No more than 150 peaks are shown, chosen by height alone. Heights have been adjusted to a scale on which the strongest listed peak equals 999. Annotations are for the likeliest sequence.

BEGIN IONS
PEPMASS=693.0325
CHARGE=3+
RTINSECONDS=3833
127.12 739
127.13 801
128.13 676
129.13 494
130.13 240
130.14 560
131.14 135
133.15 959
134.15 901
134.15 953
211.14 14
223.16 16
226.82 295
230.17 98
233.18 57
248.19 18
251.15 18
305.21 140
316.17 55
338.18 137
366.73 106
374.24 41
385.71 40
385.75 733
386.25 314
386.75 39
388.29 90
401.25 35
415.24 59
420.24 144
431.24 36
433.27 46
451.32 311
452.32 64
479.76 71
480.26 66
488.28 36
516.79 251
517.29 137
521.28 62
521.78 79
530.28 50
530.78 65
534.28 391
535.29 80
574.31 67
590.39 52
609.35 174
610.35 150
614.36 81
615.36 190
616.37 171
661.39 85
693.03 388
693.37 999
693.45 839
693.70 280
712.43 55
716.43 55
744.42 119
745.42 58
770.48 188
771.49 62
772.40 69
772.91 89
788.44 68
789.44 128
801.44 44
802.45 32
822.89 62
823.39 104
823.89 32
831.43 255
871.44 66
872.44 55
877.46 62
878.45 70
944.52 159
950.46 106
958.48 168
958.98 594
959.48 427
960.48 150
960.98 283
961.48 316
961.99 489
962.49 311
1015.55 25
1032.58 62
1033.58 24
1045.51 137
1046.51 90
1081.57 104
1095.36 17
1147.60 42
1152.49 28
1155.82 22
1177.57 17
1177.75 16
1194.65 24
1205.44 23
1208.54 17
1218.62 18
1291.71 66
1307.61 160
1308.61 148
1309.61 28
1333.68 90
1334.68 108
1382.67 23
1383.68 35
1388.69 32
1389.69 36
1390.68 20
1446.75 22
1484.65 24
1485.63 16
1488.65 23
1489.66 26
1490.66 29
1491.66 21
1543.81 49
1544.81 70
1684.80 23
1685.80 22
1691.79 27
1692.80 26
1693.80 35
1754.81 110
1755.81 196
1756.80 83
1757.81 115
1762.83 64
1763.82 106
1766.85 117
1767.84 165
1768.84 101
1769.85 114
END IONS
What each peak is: 127.12 [reporter], 127.13 [reporter], 128.13 [reporter], 129.13 [reporter], 130.13 [reporter], 130.14 [reporter], 131.14 [reporter], 133.15 [reporter], 134.15 [reporter], 134.15 [reporter], 305.21 [whole tag], 385.75 [y3²⁺], 386.25 [y3²⁺ iso1], 386.75 [y3²⁺ iso2], 420.24 [b1], 451.32 [y1], 452.32 [y1 iso1], 516.79 [y5²⁺], 517.29 [y5²⁺ iso1], 534.28 [b2], 535.29 [b2 iso1], 574.31 [y6²⁺], 590.39 [y2-NH3], 693.03 [prec³⁺], 716.43 [a4], 744.42 [b4], 745.42 [b4 iso1], 770.48 [y3], 771.49 [y3 iso1], 772.40 [y10²⁺], 772.91 [y10²⁺ iso1], 801.44 [b5], 802.45 [b5 iso1], 1015.55 [y5-NH3], 1032.58 [y5], 1033.58 [y5 iso1], 1045.51 [b7], 1046.51 [b7 iso1], 1147.60 [y6], 1307.61 [b9], 1308.61 [b9 iso1], 1309.61 [b9 iso2], 1333.68 [y8], 1334.68 [y8 iso1], 1446.75 [y9], 1543.81 [y10], 1544.81 [y10 iso1]
Suggested sequence: [TMTpro]-S[Formyl]NPLGEDFDYRK[TMTpro]
Certainty: 90%
Mass error: -0.8 ppm | Share of listed intensity explained: 52% | Bond coverage: 9 of 11 | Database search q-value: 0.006

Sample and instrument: The peptides result from digestion with trypsin. Which instrument? Orbitrap Fusion Lumos.